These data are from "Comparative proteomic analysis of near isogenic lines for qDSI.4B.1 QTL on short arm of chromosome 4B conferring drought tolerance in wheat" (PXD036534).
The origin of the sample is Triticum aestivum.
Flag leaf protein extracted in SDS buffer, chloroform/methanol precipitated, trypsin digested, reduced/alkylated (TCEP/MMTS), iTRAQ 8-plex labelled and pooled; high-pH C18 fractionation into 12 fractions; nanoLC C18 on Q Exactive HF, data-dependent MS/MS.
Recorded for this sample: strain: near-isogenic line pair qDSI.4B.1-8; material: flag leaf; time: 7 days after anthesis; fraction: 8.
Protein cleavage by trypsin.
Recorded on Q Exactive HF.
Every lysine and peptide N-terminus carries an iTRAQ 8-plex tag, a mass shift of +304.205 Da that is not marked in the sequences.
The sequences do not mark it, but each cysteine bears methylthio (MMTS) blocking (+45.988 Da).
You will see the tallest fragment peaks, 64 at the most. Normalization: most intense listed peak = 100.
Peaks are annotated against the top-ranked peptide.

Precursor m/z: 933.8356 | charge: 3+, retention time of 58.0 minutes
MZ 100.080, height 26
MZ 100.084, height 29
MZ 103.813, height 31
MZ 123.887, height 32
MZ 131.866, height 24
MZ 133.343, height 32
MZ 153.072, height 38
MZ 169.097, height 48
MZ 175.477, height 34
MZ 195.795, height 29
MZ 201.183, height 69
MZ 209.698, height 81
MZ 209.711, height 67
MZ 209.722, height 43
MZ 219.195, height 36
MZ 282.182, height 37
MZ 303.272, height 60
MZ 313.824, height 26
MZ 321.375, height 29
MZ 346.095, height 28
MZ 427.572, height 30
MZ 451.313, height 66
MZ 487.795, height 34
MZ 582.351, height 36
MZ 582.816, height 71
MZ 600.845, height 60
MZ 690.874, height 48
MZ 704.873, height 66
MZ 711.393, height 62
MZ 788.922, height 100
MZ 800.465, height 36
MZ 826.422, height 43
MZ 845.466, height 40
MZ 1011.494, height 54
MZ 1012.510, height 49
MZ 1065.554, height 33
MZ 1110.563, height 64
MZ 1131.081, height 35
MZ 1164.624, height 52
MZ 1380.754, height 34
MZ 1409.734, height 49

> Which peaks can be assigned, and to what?
y1 451.313, y2 582.351, b7 2+ 582.816, b9 2+ 704.873, y3 711.393, b11 2+ 788.922, y4 826.422, b12 2+ 845.466, y6 1011.494, y7 1110.563, y17-H2O 2+ 1131.081, b7 1164.624

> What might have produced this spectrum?
ESQRPVYPFPAIVGQDEMK, very strong

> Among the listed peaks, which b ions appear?
b7, b9, b11 and b12.

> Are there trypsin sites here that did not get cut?
Zero.

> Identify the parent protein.
Mg-protoporphyrin IX chelatase (LOC123149231, A0A3B6RQT6), residues 79 to 97; it is shared, with other genes numbering 4.